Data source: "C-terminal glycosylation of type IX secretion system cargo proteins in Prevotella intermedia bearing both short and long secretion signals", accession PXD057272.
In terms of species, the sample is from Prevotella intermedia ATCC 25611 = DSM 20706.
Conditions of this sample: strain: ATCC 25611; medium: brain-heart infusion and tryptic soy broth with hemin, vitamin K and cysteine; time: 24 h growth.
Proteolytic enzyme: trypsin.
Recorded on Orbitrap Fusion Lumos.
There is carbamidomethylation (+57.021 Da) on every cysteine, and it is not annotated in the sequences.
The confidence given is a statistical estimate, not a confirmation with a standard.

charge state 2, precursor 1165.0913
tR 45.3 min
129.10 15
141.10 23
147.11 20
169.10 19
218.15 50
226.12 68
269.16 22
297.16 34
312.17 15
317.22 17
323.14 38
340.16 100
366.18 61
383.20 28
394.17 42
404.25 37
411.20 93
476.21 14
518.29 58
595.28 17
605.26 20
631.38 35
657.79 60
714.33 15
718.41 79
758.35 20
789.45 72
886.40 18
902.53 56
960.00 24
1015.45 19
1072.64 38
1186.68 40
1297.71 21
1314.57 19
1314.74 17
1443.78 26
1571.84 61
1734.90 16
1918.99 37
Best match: APGANPSYGAEQNGLLASLNSVAK (firm, 99%)
Modifications: none
Mass error: -1.3 ppm
Bonds covered: 20 of 23
Precursor neutral mass: 2328.168 Da
Termini: one end was not made by the enzyme
Order not shown by the fragments: A1-P2, P6-S7, G9-A10
Peak identities:
129.10 15 <y1-H2O>
141.10 23 <a2>
147.11 20 <y1>
169.10 19 <b2>
218.15 50 <y2>
226.12 68 <b3>
269.16 22 <a4>
297.16 34 <b4>
312.17 15 <unassigned>
317.22 17 <y3>
323.14 38 <unassigned>
340.16 100 <internal PGAN>
366.18 61 <unassigned>
383.20 28 <a5>
394.17 42 <b5-NH3>
404.25 37 <y4>
411.20 93 <b5>
476.21 14 <internal PSYGA>
518.29 58 <y5>
595.28 17 <b7>
605.26 20 <internal PSYGAE>
631.38 35 <y6>
657.79 60 <unassigned>
714.33 15 <unassigned>
718.41 79 <y7>
758.35 20 <b8>
789.45 72 <y8>
886.40 18 <b10>
902.53 56 <y9>
960.00 24 <y19++>
1015.45 19 <b11>
1072.64 38 <y11>
1186.68 40 <y12>
1297.71 21 <y13-NH3>
1314.57 19 <b14>
1314.74 17 <y13>
1443.78 26 <y14>
1571.84 61 <y16>
1734.90 16 <y17>
1918.99 37 <y19>